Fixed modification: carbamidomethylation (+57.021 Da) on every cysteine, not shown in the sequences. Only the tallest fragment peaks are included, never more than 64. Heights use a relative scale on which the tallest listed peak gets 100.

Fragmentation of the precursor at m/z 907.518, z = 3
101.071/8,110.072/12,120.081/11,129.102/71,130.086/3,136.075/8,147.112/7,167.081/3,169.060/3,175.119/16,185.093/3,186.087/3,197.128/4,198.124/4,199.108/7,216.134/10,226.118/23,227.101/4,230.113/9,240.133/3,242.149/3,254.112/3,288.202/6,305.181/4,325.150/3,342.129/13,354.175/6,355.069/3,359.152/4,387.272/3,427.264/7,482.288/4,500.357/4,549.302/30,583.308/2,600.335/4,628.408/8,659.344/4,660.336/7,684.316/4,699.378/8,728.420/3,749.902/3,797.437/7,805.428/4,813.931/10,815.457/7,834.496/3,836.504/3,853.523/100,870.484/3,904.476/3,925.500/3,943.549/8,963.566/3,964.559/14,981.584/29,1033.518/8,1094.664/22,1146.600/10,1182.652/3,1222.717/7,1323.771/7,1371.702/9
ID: SKGTAEKLKPEDITQIQPQQLVLR (firm)
Elemental formula: C119H206N34O38 | Calculated mass: 2719.5232 Da | Intensity explained: 61% | Cleavages seen: 13 of 23 | From protein: Integrin beta-1 (ITGB1, P05556) | Residues: 99-122 | Protein's organism: Homo sapiens | Observed mass: 2719.532 Da
What each peak is: imm. Q (101.071); y1 (175.119); b2-18 (198.124); b2-17 (199.108); b2 (216.134); int(QP) (226.118); int(PE) (227.101); int(TQ) (230.113); int(QI) (242.149); y2 (288.202); int(PED) (342.129); int(QPQ) (354.175); int(GTAE) (359.152); y3 (387.272); y7^2 (427.264); y4 (500.357); y5 (628.408); int(PEDITQ) (684.316); b13^2 (699.378); b14^2 (749.902); b8-18 (797.437); b15-17^2 (805.428); b15^2 (813.931); b8 (815.457); y7-17 (836.504); y7 (853.523); b16^2 (870.484); b17-18^2 (925.500); b9 (943.549); y8-17 (964.559); y8 (981.584); y9 (1094.664); y10 (1222.717); y11 (1323.771)

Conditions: Sample: Homo sapiens. Experimental condition: material: primary fibroblasts; treatment: interleukin 1-beta; extract: cytoplasmic fraction; method: Q Exactive, data-dependent, label-free. Proteolytic enzyme: trypsin. Frag. method: HCD.